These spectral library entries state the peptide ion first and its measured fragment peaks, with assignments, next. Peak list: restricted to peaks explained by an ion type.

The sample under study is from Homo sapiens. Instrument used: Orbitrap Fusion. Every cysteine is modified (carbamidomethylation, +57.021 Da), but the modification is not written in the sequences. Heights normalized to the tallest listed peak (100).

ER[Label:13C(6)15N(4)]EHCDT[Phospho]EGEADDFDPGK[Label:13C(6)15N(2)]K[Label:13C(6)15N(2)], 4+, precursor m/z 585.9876
120.079,35 imm(F) | 137.115,26 y1-H2O | 155.125,5 y1 | 187.069,8 EG internal | 194.136,8 GK[Label:13C(6)15N(2)] internal | 223.156,27 y4++ | 235.105,9 DF-CO internal | 263.099,9 DF internal |
291.187,19 PGK[Label:13C(6)15N(2)] internal | 348.254,13 y3 | 419.158,7 b6++ | 427.292,5 y4-H2O | 445.305,100 y4 | 460.676,16 b7-H3PO4++ | 525.196,14 b8-H3PO4++ | 553.708,13 b9-H3PO4++ |
560.330,11 y5 | 562.251,18 b4 | 602.694,8 b9++ | 618.226,25 b10-H3PO4++ | 653.742,11 b11-H3PO4++ | 658.209,5 b10-H2O++ | 667.214,18 b10++ | 702.740,8 b11++ |
707.393,7 y6 | 711.258,10 b12-H3PO4++ | 760.254,11 b12++ | 768.769,16 b13-H3PO4++ | 817.757,7 b13++ | 822.418,9 y7 | 837.305,6 b6 | 937.443,8 y8
Confidence: 99%

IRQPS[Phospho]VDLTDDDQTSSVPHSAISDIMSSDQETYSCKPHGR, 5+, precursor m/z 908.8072
201.123,15 IS internal | 203.102,13 ET-CO internal | 226.118,21 QP internal | 231.061,11 DD internal | 231.097,17 ET internal | 232.140,16 y2 | 235.118,31 PH internal | 244.092,13 DQ internal |
253.165,16 b2-NH3 | 258.108,13 QE internal | 266.149,34 SVP-H2O internal | 270.192,18 b2 | 284.160,13 SVP internal | 389.714,27 b7-H3PO4++ | 398.251,47 b3 | 438.702,16 b7++ |
466.252,100 y4 | 473.223,14 SCKP internal | 496.780,16 b9-H3PO4++ | 553.264,12 y9++ | 564.325,17 b5-H3PO4 | 594.351,16 y5 | 663.393,38 b6-H3PO4 | 681.814,13 y11++ |
754.375,14 y6 | 778.420,83 b7-H3PO4 | 782.843,20 y13++ | 826.360,35 y14++ | 841.408,30 y7 | 868.394,38 y23+++ | 876.399,57 b7 | 891.502,37 b8-H3PO4 |
891.880,26 y15++ | 959.438,12 y26+++ | 989.482,28 b8 | 993.118,15 y27+++ | 1004.472,20 y8 | 1049.456,22 y18++ | 1072.514,12 b9-H2O | 1105.520,27 y9 |
1106.507,25 y9 isotope | 1141.511,14 y20++ | 1185.028,23 y21++ | 1253.565,11 y22++ | 1302.083,51 y23++
Confidence: 99%